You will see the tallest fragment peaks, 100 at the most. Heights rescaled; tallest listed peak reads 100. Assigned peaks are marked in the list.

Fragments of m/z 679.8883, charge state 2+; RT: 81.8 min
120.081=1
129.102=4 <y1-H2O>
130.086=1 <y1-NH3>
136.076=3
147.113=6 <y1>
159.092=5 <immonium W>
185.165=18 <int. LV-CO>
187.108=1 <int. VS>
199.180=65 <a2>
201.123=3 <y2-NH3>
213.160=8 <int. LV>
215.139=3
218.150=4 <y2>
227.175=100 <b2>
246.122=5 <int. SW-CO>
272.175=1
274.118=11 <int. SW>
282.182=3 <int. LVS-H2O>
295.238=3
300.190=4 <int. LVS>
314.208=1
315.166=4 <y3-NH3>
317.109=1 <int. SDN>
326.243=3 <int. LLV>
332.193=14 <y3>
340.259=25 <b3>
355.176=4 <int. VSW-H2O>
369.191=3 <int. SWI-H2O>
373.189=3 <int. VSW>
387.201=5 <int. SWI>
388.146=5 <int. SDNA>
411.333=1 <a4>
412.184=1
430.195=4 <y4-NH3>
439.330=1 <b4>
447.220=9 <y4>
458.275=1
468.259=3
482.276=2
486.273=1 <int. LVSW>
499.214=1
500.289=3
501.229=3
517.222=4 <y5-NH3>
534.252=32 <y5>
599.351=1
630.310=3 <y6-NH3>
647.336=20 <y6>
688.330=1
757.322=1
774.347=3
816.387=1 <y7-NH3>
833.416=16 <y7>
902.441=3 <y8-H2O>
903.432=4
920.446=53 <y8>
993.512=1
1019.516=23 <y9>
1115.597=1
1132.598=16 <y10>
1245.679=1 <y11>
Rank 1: LLLVSWISDNAK
Confidence: confident
Close rivals: none
Molecular formula: C63H103N15O18
Calculated mass: 1357.7606 Da
Precursor mass error: +1.1 ppm
Matched intensity: 93%
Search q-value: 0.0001
Protein match: ADF-H domain-containing protein (DPMN_093834, A0A9D4R1D6)
Protein positions: 78-89
Protein's organism: Dreissena polymorpha

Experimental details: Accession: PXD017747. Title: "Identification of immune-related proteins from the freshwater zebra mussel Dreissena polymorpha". This sample is of Dreissena polymorpha origin. Digestion of the proteins employed trypsin. Acquired on Q Exactive HF.